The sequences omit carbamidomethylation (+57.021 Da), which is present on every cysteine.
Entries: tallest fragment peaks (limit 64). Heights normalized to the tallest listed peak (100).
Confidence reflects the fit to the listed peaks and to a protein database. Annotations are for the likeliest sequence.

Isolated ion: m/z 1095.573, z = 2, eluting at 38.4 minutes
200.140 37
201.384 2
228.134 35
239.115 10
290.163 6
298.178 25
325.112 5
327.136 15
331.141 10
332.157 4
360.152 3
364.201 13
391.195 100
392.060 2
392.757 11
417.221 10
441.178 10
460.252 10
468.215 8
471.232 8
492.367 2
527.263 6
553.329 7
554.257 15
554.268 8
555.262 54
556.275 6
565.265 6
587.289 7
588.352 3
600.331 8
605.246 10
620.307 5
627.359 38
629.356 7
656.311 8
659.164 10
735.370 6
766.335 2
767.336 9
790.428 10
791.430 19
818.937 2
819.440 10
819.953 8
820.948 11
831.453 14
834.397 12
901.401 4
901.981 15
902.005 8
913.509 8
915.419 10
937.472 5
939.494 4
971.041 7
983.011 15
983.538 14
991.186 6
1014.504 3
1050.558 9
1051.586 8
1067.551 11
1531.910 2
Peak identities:
417.221 y3 +NQR
627.359 y5 +PL
790.428 y6 +Y
937.472 y7 +F
1050.558 y8 +L
818.937 y13++
228.134 b2 +NI
391.195 b3 +Y
554.257 b4 +Y
766.335 b6 +PD
200.140 a2
360.152 int PDF
Sequence: NIYYPDFVKLFYPLNQR [confident]
Share of listed intensity explained: 35%
Bond coverage: 9 of 16
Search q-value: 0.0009
Order taken from the database: N1-I2, P5-D6, F7-K9, P13-L14, N15-R17

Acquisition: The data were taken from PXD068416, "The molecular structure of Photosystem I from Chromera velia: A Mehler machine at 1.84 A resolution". The specimen is from Chromera velia. Cryo-EM structural study of Photosystem I from the alga Chromera velia, which binds superoxide dismutases as subunits. Mass spectrometry of excised gel spots was used to identify proteins and examine N-glycosylation, including PNGase F deglycosylation of PsaS1. Conditions of this sample: extract: in-gel tryptic digest. Proteins were digested with trypsin. Instrument | timsTOF SCP.